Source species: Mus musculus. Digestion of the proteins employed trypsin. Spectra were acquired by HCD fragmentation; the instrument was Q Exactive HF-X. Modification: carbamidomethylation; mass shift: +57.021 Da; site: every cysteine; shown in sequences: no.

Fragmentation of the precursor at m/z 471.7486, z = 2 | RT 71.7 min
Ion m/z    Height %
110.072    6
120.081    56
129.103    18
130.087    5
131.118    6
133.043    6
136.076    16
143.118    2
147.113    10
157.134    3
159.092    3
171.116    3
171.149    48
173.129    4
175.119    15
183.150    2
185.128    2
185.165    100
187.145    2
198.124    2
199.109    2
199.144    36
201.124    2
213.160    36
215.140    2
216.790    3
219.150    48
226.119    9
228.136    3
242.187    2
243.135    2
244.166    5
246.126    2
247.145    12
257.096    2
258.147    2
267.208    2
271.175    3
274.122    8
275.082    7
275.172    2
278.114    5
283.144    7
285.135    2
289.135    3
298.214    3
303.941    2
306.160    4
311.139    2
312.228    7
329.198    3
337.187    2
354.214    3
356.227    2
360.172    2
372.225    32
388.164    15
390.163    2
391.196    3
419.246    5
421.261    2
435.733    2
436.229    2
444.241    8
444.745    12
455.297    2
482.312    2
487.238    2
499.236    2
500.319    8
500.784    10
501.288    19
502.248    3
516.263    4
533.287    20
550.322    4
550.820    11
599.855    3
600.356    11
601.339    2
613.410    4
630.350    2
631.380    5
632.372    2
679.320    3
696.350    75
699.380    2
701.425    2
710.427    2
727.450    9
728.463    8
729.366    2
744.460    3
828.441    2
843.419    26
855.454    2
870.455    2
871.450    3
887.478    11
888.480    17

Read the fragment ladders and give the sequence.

The 2+ precursor ion, m/z 471.7486, has neutral mass 941.483 Da.

Series: y; read from: C-terminus; start: water plus a proton (19.018):
y1 175.119: +156.101 = R
y2 306.160: +131.041 = M
y3 419.246: +113.086 = L/I
y4 533.287: +114.041 = N
y5 696.350: +163.063 = Y
y6 843.419: +147.069 = F
Last y ion to MH+: 99.07 = V

Peptide matched to the spectrum: VFYNIMR, computed mass 941.479 Da. The steps do not tell L from I, so the letters chosen there are not shown by the ladders.

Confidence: 99%
Interpreted peaks: 120.081: immonium F; 136.076: immonium Y; 175.119: y(1); 219.150: a(2); 247.145: b(2); 289.135: y(2)-NH3; 306.160: y(2); 391.196: internal YNI; 419.246: y(3); 516.263: y(4)-NH3; 533.287: y(4); 679.320: y(5)-NH3; 696.350: y(5); 843.419: y(6)
Probably mixed in: LVVVLCNLKPQK [z=3] - 147.113: y(1); 213.160: b(2); 275.172: y(2); 312.228: b(3); 372.225: y(3); 500.319: y(4); 727.450: y(6); 887.478: y(7)